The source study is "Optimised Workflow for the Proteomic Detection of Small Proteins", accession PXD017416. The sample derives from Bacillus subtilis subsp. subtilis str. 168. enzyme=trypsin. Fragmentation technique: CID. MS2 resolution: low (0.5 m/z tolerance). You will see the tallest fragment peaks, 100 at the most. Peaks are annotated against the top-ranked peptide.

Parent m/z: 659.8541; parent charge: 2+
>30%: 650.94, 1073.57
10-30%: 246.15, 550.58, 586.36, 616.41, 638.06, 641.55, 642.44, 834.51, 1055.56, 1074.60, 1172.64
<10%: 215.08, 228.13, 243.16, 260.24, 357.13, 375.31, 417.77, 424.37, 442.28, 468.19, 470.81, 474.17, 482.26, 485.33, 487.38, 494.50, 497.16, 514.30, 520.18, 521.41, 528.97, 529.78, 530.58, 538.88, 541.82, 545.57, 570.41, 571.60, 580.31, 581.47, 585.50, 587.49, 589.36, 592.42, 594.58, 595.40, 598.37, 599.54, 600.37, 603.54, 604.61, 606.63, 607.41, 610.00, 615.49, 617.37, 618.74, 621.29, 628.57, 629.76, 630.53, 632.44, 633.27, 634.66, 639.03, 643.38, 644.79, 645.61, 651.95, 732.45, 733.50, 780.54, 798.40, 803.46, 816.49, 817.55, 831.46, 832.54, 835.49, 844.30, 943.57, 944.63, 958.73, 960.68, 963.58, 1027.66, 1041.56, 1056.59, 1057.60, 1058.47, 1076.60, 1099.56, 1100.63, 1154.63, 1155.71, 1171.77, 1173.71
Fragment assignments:
246.15: y2
834.51: y7
963.58: y8
1076.60: y9
538.88: y9^2+
243.16: b2
485.33: b4
1073.57: b9
1172.64: b10
816.49: y7-H2O
1171.77: y10-H2O
586.36: y10-H2O^2+
1055.56: b9-H2O
1154.63: b10-H2O
650.94: prec-H2O^2+
835.49: y7 iso1
1074.60: b9 iso1
1173.71: b10 iso1
Candidate: EILEPRGYDVK
Assignment confidence: very strong, 99%
Molecular formula: C59H95N15O19
Calculated monoisotopic mass: 1317.6929 Da
Precursor error: +0.6 ppm
Share of listed intensity explained: 51%
From protein: dITP/XTP pyrophosphatase (ysnA, P94558)
Position in protein: 22-32
Order taken from the database: E1-I2, P5-D9